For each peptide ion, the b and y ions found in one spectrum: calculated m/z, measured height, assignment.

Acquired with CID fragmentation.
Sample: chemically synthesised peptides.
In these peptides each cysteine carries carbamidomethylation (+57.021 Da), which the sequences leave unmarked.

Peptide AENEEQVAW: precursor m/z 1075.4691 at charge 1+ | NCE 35
<peaks>
315.13[1] <b3>
375.20[1] <y3>
444.17[2] <b4>
503.26[3] <y4>
573.22[3] <b5>
632.30[2] <y5>
701.27[13] <b6>
761.35[1] <y6>
800.34[73] <b7>
871.38[100] <b8>
875.39[2] <y7>
</peaks>

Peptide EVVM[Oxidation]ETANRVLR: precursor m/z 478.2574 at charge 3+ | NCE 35
<peaks>
175.12[3] <y1>
194.14[1] <y3 2+>
229.12[2] <b2>
272.19[2] <y4 2+>
288.20[4] <y2>
328.19[1] <b3>
329.21[10] <y5 2+>
364.73[24] <y6 2+>
387.27[5] <y3>
415.25[37] <y7 2+>
479.78[22] <y8 2+>
523.75[1] <b9 2+>
543.37[1] <y4>
553.29[100] <y9 2+>
573.28[1] <b10 2+>
602.83[38] <y10 2+>
604.26[2] <b5>
629.83[1] <b11 2+>
657.42[1] <y5>
705.31[1] <b6>
728.45[1] <y6>
776.35[1] <b7>
829.50[1] <y7>
</peaks>

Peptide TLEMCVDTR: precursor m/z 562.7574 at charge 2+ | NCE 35
<peaks>
175.12[2] <y1>
215.14[25] <b2>
276.17[19] <y2>
325.65[3] <y5 2+>
344.18[19] <b3>
391.17[17] <y6 2+>
391.19[17] <y3>
455.69[21] <y7 2+>
475.22[12] <b4>
490.26[14] <y4>
512.23[7] <y8 2+>
635.25[7] <b5>
650.29[29] <y5>
734.32[8] <b6>
781.33[44] <y6>
849.35[20] <b7>
910.38[100] <y7>
950.40[2] <b8>
1023.46[1] <y8>
</peaks>

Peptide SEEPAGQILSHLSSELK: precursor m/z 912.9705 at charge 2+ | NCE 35
<peaks>
260.20[1] <y2>
346.12[2] <b3>
389.24[2] <y3>
443.18[2] <b4>
476.27[7] <y4>
507.28[1] <y9 2+>
514.21[2] <b5>
563.30[15] <y5>
571.24[3] <b6>
575.28[1] <b11 2+>
656.37[10] <y12 2+>
675.34[3] <b13 2+>
676.39[17] <y6>
691.89[5] <y13 2+>
699.29[8] <b7>
718.85[3] <b14 2+>
740.41[100] <y14 2+>
804.93[34] <y15 2+>
812.38[19] <b8>
813.45[27] <y7>
839.92[7] <b16 2+>
869.45[11] <y16 2+>
900.48[40] <y8>
925.46[5] <b9>
1012.49[6] <b10>
1013.56[50] <y9>
1126.65[33] <y10>
1149.55[8] <b11>
1254.71[9] <y11>
1262.64[14] <b12>
1311.73[17] <y12>
1349.67[8] <b13>
1382.76[3] <y13>
1436.70[2] <b14>
1479.82[14] <y14>
1565.74[14] <b15>
1608.86[1] <y15>
1678.83[10] <b16>
1737.90[1] <y16>
</peaks>

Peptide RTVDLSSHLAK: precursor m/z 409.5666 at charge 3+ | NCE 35
<peaks>
147.11[6] <y1>
166.12[1] <y3 2+>
179.12[1] <b3 2+>
218.15[5] <y2>
234.65[6] <y4 2+>
236.63[1] <b4 2+>
258.16[1] <b2>
278.17[9] <y5 2+>
293.17[1] <b5 2+>
321.68[19] <y6 2+>
331.23[10] <y3>
336.69[5] <b6 2+>
357.22[7] <b3>
378.22[74] <y7 2+>
380.20[1] <b7 2+>
435.74[2] <y8 2+>
448.73[22] <b8 2+>
468.29[13] <y4>
472.25[100] <b4>
485.27[1] <y9 2+>
505.27[19] <b9 2+>
535.80[1] <y10 2+>
540.79[22] <b10 2+>
555.32[28] <y5>
585.34[25] <b5>
642.36[30] <y6>
672.37[5] <b6>
755.44[1] <y7>
759.40[4] <b7>
870.47[1] <y8>
896.46[1] <b8>
969.54[1] <y9>
1080.58[1] <b10>
</peaks>

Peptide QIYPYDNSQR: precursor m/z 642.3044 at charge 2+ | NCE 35
<peaks>
242.15[1] <b2>
303.18[1] <y2>
310.14[1] <y5 2+>
390.21[5] <y3>
405.21[1] <b3>
440.20[100] <y7 2+>
504.25[10] <y4>
521.73[87] <y8 2+>
578.28[3] <y9 2+>
619.28[5] <y5>
665.33[1] <b5>
780.36[1] <b6>
782.34[1] <y6>
879.40[24] <y7>
894.40[1] <b7>
981.43[1] <b8>
1042.46[6] <y8>
1109.49[1] <b9>
1155.54[1] <y9>
</peaks>

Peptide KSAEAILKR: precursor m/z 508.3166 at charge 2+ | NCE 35
<peaks>
175.12[59] <y1>
216.13[5] <b2>
244.13[2] <b5 2+>
265.19[1] <y4 2+>
287.17[3] <b3>
300.67[2] <b6 2+>
300.71[2] <y5 2+>
303.21[42] <y2>
357.21[5] <b7 2+>
365.23[9] <y6 2+>
400.75[15] <y7 2+>
416.21[47] <b4>
416.30[47] <y3>
421.26[4] <b8 2+>
444.27[100] <y8 2+>
487.25[33] <b5>
529.38[25] <y4>
600.34[45] <b6>
600.42[45] <y5>
713.42[14] <b7>
729.46[25] <y6>
800.50[46] <y7>
841.51[46] <b8>
887.53[98] <y8>
</peaks>

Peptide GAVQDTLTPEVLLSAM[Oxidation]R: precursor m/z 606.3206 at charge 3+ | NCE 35
<peaks>
175.12[2] <y1>
197.10[1] <y3 2+>
228.13[15] <b3>
240.62[1] <y4 2+>
297.16[8] <y5 2+>
322.15[6] <y2>
353.70[10] <y6 2+>
356.19[6] <b4>
393.19[31] <y3>
403.23[3] <y7 2+>
467.75[2] <y8 2+>
471.22[7] <b5>
480.22[88] <y4>
516.28[3] <y9 2+>
572.27[9] <b6>
593.31[63] <y5>
623.35[3] <y11 2+>
685.35[7] <b7>
706.39[19] <y6>
731.38[10] <y13 2+>
786.40[100] <b8>
795.41[12] <y14 2+>
805.46[4] <y7>
844.95[5] <y15 2+>
880.47[2] <y16 2+>
883.45[2] <b9>
934.50[2] <y8>
1012.49[1] <b10>
1031.56[1] <y9>
1111.56[2] <b11>
1132.60[1] <y10>
1224.65[1] <b12>
1337.73[1] <b13>
</peaks>

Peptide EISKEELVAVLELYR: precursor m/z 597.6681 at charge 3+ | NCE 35
<peaks>
175.12[2] <y1>
226.14[1] <y3 2+>
243.13[4] <b2>
290.66[1] <y4 2+>
294.16[1] <b5 2+>
330.17[1] <b3>
338.18[72] <y2>
347.20[8] <y5 2+>
396.73[6] <y6 2+>
415.22[2] <b7 2+>
432.25[7] <y7 2+>
451.27[41] <y3>
458.26[3] <b4>
464.75[14] <b8 2+>
481.79[4] <y8 2+>
500.27[52] <b9 2+>
538.33[1] <y9 2+>
549.81[44] <b10 2+>
580.31[100] <y4>
587.30[2] <b5>
606.35[9] <b11 2+>
667.37[1] <y11 2+>
670.87[55] <b12 2+>
693.39[67] <y5>
716.35[1] <b6>
727.41[78] <b13 2+>
774.94[6] <y13 2+>
792.46[25] <y6>
808.94[16] <b14 2+>
829.43[6] <b7>
831.48[1] <y14 2+>
863.50[18] <y7>
928.50[13] <b8>
962.57[2] <y8>
999.54[19] <b9>
1098.60[9] <b10>
1204.69[1] <y10>
1211.69[1] <b11>
1333.74[1] <y11>
1340.73[1] <b12>
1453.81[1] <b13>
</peaks>